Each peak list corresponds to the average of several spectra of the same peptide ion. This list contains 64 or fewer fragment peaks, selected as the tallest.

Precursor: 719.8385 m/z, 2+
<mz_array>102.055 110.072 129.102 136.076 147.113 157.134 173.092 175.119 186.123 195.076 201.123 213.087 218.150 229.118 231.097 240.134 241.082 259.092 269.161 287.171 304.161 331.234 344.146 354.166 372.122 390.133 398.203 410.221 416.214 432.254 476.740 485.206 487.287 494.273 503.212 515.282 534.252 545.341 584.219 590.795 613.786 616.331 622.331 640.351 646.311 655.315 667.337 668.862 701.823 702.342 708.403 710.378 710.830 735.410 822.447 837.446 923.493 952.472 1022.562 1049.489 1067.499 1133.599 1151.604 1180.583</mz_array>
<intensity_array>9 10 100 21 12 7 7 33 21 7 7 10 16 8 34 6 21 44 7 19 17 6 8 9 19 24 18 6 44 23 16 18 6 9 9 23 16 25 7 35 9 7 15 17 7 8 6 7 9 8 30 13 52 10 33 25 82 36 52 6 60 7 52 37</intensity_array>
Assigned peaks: 102.055 = a1, 136.076 = imm. Y, 175.119 = y1, 201.123 = internal LD-CO, 229.118 = internal LD, 231.097 = a2, 241.082 = b2-H2O, 259.092 = b2, 304.161 = y2, 344.146 = internal LDD, 354.166 = b3-H2O, 410.221 = y6-H2O++, 432.254 = y3, 476.740 = y7++, 534.252 = y8++, 545.341 = y4, 584.219 = b5-H2O, 590.795 = y9++, 646.311 = y10-H2O++, 655.315 = y10++, 708.403 = y5, 710.830 = parent-H2O++, 837.446 = y6, 952.472 = y7, 1049.489 = y8-H2O, 1067.499 = y8, 1180.583 = y9
Peptide matches: {"EELDDEYLKER": 0.99}
Modified residues: none
Bond coverage: 10 of 10
Source protein: Phosphoenolpyruvate-protein phosphotransferase (ptsI, P08839)
Protein's organism: Escherichia coli
Order taken from the database: none

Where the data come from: Origin (species): Escherichia coli. The method of fragmentation was HCD.